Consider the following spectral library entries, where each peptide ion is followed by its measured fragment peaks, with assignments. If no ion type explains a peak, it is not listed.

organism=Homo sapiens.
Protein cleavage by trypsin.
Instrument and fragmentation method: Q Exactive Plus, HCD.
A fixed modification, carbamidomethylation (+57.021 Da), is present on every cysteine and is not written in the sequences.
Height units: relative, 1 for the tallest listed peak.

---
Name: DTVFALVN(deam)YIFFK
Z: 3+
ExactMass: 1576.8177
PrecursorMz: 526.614
mz: [120.081,832.423,294.180,441.249,554.334,147.113,136.076,129.102,298.139,279.097,251.103,189.087,392.182,219.113,316.150,516.243,534.256,247.145,130.086,219.149,217.081,931.494,717.399,199.071,463.220,157.133,191.118,318.181,201.123,173.129,185.129,332.196,185.164,261.159,539.251,295.143,213.159,183.112,1044.566,267.149]
intensity: [1.00,0.57,0.43,0.42,0.37,0.35,0.33,0.32,0.28,0.27,0.26,0.26,0.20,0.18,0.18,0.17,0.17,0.16,0.15,0.15,0.15,0.14,0.14,0.12,0.12,0.11,0.11,0.11,0.11,0.11,0.09,0.09,0.09,0.09,0.09,0.08,0.08,0.07,0.06,0.06]
assignment: ["immonium F","y6","y2","y3","y4","y1","immonium Y","y1-18","b3-18","internal N(deam)Y","internal N(deam)Y-28","a2","internal N(deam)YI","internal FA","b3","b5-18","b5","internal VF","y1-17","internal VF-28","b2","y7","y5","b2-18","b4","internal AL-28","internal FA-28","internal VFA","internal TV","internal TV-28","internal AL","internal FAL","internal LV-28","internal IF","internal N(deam)YIF","internal FF","internal LV","internal TV-18","y8","internal FF-28"]
Chance of being right: 0.99